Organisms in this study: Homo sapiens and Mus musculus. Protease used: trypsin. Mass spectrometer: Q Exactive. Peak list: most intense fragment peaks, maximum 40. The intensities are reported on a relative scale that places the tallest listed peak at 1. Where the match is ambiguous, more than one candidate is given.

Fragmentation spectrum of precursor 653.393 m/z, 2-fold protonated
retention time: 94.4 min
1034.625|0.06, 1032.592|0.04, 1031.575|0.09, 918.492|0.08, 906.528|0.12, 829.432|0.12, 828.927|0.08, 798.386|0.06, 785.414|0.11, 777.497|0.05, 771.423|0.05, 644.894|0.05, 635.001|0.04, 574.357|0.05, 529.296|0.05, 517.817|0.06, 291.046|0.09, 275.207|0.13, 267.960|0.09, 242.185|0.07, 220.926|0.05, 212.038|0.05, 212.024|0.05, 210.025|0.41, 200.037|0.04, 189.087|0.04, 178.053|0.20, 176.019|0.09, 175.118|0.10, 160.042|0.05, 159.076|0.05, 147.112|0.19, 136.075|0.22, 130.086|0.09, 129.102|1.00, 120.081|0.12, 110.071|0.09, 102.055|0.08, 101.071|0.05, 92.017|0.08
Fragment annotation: 147.112 (y1 +K) | 275.207 (y2 +K) | 906.528 (y7) | 1034.625 (y8 +K) | 517.817 (y8(2+)) | 574.357 (y9(2+) +L) | 159.076 (b2 +TG) | 529.296 (b5 +LKE) | 771.423 (b7 +LE) | 918.492 (b8 +F) | 1031.575 (b9 +L) | 129.102 (y1-18) | 130.086 (y1-17) | 102.055 (E immonium) | 120.081 (F immonium)
What it could be:
#1 TGLKELEFLKK (prob. 99%)
Backbone bonds with an ion: 8 of 10; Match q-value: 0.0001; Measured neutral mass: 1304.771 Da